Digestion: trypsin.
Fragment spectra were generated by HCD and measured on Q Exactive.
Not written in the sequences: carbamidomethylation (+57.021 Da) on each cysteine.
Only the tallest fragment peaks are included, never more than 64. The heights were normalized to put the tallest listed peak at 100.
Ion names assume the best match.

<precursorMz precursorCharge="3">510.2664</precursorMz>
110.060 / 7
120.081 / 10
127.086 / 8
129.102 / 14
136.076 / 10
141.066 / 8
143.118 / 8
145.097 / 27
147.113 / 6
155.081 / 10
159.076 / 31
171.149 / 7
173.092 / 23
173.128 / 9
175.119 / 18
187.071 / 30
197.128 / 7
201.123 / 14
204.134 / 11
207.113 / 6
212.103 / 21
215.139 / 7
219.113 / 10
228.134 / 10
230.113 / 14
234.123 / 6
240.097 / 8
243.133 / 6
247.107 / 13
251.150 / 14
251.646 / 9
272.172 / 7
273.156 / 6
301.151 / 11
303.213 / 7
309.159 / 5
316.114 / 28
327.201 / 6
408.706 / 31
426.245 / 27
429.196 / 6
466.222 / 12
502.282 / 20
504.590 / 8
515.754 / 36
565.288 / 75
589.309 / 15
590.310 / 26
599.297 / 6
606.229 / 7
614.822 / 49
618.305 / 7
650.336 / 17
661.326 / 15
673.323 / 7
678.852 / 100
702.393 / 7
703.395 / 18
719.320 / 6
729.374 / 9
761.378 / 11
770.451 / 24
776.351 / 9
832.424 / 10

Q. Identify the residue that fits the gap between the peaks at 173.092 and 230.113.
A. Peak-to-peak difference 57.021; matches glycine (G), residue mass 57.021.

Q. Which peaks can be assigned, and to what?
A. y1 +R 175.119, y4 +GNR 502.282, y4++ 251.646, y5++ +N[+0.9840] 309.159, y7++ +QA 408.706, y8++ +D 466.222, y9++ +V 515.754, y10++ +V 565.288, y11++ +V 614.822, y12++ +A 650.336, y13++ +G 678.852, y14++ +T 729.374, b2 +AT 173.092, b3 +G 230.113, b4 +A 301.151, y4-NH3++ 243.133, b2-H2O 155.081, b3-H2O 212.103, a2 145.097, a4 273.156, precursor-NH3+++ 504.590, int(TG-H2O) 141.066, int(TG) 159.076, int(AN[+0.9840]) 187.071, int(GAV) 228.134, int(GAVV) 327.201

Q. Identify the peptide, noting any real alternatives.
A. {"ATGAVVVDQAN[+0.9840]GNRR": "strong"}

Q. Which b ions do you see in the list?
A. b2, b3 and b4.

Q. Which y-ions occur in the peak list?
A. y1, y4, y5, y7, y8, y9, y10, y11, y12, y13 and y14.